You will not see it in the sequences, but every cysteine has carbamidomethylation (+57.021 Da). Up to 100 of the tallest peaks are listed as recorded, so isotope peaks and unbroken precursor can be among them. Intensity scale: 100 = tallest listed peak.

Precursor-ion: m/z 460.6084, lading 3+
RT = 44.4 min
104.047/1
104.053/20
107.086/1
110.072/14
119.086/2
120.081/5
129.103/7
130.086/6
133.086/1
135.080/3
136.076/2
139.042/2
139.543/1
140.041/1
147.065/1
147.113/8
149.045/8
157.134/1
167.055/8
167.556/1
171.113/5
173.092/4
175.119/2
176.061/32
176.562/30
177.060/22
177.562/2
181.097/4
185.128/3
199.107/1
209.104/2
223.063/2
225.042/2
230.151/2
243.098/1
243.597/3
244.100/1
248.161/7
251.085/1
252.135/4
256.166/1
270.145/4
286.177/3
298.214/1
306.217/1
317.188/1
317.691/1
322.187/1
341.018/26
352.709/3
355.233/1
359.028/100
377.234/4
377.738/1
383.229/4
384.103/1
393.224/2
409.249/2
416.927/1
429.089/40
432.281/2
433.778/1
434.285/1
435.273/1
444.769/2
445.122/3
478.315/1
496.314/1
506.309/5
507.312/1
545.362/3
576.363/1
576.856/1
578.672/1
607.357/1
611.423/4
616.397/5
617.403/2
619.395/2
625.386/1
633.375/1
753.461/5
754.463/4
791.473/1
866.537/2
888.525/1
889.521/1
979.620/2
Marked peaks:
104.053: imm(M)
110.072: imm(H)
129.103: y1-H2O
130.086: y1-NH3
147.113: y1
230.151: y2-H2O
248.161: y2
377.234: y7++
377.738: y7++ 13C
416.927: y12+++
432.281: y4
433.778: y8++
545.362: y5
576.363: y11++
616.397: y6
617.403: y6 13C
753.461: y7
754.463: y7 13C
866.537: y8
979.620: y9
Best candidate: MPTALIHALALTK, probability 0.99
Elemental formula: C63H110N16O16S | Intensity explained: 20% | Cleavages seen: 10 of 12 | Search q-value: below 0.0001 | Measured neutral mass: 1378.803 Da | Stretches of unproven order: T3-A4, A10-L11

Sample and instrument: Protease used: trypsin. Data were collected with HCD fragmentation on Q Exactive HF.